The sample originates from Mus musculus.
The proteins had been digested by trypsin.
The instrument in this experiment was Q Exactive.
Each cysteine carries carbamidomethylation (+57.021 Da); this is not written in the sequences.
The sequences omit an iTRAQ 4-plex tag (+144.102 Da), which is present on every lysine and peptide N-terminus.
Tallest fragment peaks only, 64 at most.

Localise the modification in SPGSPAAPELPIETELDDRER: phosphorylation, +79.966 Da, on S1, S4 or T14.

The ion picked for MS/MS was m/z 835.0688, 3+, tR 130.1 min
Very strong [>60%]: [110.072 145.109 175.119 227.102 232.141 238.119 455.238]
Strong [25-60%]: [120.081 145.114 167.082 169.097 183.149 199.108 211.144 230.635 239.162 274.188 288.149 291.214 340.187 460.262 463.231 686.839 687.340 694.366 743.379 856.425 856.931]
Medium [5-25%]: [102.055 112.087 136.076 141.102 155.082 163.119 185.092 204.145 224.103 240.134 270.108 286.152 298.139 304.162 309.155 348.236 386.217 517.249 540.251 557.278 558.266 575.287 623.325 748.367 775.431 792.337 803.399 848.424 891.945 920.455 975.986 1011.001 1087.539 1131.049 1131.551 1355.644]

The signal assigned to b1 at 232.141 and b3 at 386.217 is compatible with S4 and not with S1. The ion evidence from y11^2+ at 686.839, y12^2+ at 743.379 and y14^2+ at 856.425 matches a modified S4 and not a modification on T14. SPGS[Phospho]PAAPELPIETELDDRER, with S4 as the site.

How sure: confident
Interpreted peaks: 175.119 [y1]; 304.162 [y2]; 460.262 [y3]; 230.635 [y3^2+]; 575.287 [y4]; 288.149 [y4^2+]; 803.399 [y6]; 517.249 [y8^2+]; 686.839 [y11^2+]; 743.379 [y12^2+]; 856.425 [y14^2+]; 891.945 [y15^2+]; 975.986 [y17^2+]; 232.141 [b1]; 386.217 [b3]; 792.337 [b7]; 286.152 [y2-18]; 557.278 [y4-18]; 558.266 [y4-17]; 1355.644 [y11-17]; 1087.539 [y20-98^2+]; 455.238 [b4-98]; 623.325 [b6-98]; 694.366 [b7-98]; 920.455 [b9-98]; 204.145 [a1]; 240.134 [internal PAA]; 298.139 [internal APE]; 340.187 [internal PEL]; 102.055 [immonium E]; 112.087 [immonium R-17]; 145.109 [cleaved tag]; 687.340 [y11^2+ isotope]; 856.931 [y14^2+ isotope]